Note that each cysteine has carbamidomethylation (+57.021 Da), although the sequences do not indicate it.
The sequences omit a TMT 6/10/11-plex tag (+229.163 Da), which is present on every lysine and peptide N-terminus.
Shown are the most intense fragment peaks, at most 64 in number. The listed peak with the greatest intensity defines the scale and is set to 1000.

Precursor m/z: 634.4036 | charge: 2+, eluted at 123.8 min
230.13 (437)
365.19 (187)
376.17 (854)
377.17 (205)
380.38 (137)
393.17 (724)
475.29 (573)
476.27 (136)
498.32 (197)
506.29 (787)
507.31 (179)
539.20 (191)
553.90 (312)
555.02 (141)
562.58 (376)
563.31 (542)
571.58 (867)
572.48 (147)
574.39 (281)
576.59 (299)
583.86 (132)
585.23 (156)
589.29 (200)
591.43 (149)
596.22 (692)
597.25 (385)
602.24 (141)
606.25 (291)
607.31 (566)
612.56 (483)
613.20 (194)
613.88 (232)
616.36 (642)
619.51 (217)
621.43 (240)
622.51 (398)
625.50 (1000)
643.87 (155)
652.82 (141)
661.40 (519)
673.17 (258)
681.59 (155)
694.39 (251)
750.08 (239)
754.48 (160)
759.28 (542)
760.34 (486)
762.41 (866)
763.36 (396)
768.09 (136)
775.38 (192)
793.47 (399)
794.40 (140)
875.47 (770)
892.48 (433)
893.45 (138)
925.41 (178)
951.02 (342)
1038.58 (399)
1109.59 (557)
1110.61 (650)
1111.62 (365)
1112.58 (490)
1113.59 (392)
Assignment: YLTSVVK (confidence 99%)
PTMs: only the fixed ones
Elemental formula: C54[13C]8H104N10[15N]2O15
Monoisotopic mass: 1266.7953 Da
Explained intensity: 42%
Cleavages seen: 6 of 6
Species: Mus musculus
Residues the ladder does not order: none
Matched peaks:
ion	m/z
y1	376.17
y2	475.29
y3	574.39
y4	661.40
y5	762.41
y6	875.47
b1	393.17
b2	506.29
b3	607.31
b4	694.39
b5	793.47
b6	892.48
b3-H2O	589.29
b5-H2O	775.38
a1	365.19
parent-H2O²⁺	625.50
y1 13C	377.17
y2 13C	476.27
b2 13C	507.31
y5 13C	763.36
b5 13C	794.40
b6 13C	893.45

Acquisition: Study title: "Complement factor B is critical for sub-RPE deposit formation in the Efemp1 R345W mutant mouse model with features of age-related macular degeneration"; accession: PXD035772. The sample is from Mus musculus. The digest was prepared with trypsin. Instrument: Orbitrap Fusion Lumos (fragmentation by CID). Fragment m/z values are accurate only to about 0.5.